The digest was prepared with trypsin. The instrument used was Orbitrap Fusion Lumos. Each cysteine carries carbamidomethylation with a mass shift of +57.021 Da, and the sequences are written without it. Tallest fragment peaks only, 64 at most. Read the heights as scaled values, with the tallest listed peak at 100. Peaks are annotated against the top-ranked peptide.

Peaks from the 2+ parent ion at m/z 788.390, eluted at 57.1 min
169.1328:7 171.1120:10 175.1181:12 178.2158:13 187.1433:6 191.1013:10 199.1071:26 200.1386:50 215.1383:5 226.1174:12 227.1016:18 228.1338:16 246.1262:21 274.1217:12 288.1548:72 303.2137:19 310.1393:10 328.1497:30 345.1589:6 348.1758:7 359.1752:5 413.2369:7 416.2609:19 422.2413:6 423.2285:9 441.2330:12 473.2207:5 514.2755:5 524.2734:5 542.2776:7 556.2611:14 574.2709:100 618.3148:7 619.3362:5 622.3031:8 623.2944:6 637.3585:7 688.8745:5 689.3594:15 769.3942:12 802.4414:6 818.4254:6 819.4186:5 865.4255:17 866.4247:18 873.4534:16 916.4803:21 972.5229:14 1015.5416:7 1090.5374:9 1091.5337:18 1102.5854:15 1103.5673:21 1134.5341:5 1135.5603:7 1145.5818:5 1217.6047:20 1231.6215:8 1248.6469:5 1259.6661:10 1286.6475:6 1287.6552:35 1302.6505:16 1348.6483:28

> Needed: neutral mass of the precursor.
1574.765 Da, the result of (m/z minus 1.00728) times 2.

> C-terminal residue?
The residue is arginine (R).

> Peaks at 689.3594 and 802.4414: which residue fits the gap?
The gap is 113.0820, which matches leucine or isoleucine (L/I), residue mass 113.0841.

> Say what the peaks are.
175.1181 → y1
303.2137 → y2
618.3148 → y5
689.3594 → y6
802.4414 → y7
916.4803 → y8
1015.5416 → y9
1102.5854 → y10
1217.6047 → y11
1348.6483 → y12
228.1338 → b2
359.1752 → b3
200.1386 → a2

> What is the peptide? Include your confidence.
NIMDSVNLAAEDKR 99%
Further peaks fit a co-eluting peptide: GGKPEPPAMPQPVPTA (2+, m/z 787.40): y2 191.1013, y3 288.1548, b9 865.4255, b11 1090.5374, b13 1286.6475